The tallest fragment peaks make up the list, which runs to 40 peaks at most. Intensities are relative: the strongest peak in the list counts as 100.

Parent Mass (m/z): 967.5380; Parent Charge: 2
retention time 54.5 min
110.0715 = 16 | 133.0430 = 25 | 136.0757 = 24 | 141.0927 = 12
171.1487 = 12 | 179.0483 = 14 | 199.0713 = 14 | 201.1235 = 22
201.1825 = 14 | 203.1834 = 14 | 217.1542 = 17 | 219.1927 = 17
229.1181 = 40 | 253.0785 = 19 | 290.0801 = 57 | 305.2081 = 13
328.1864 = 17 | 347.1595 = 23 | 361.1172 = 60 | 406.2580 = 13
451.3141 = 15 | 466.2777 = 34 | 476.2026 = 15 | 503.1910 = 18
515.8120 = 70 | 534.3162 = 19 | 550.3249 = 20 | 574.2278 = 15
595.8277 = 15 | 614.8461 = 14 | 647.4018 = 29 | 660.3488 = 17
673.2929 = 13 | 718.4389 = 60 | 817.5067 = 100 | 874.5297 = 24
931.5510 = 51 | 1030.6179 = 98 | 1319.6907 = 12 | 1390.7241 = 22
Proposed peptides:
1. [iTRAQ8plex]-TQLAVGGVC[Carbamidomethyl]EAVVEVV	99%
Modifications: an iTRAQ 8-plex tag on the N-terminus and carbamidomethylation on C9 | Precursor mass error: +6.1 ppm | Cleavages seen: 11 of 15 | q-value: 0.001 | From protein: Rap1 GTPase-GDP dissociation stimulator 1-B (C7M84_016834, A0A3R7PAF4) | Position in protein: 263-278 | Observed mass: 1933.061 Da
Peak identities: 133.0430 (immonium C(cam)) | 201.1235 (internal VE-CO) | 217.1542 (y2) | 229.1181 (internal VE) | 290.0801 (internal C[Carbamidomethyl]E) | 328.1864 (y3-H2O) | 361.1172 (internal C[Carbamidomethyl]EA) | 406.2580 (b1) | 534.3162 (b2) | 647.4018 (b3) | 718.4389 (b4) | 817.5067 (b5) | 874.5297 (b6) | 931.5510 (b7) | 1030.6179 (b8) | 1319.6907 (b10) | 1390.7241 (b11)

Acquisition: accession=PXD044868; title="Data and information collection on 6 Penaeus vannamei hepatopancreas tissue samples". The sample material stems from Penaeus vannamei. Conditions of this sample: material: hepatopancreas; treatment: white spot syndrome virus infection; time: 12 h post infection. Digested with trypsin. Data acquired on Q Exactive HF.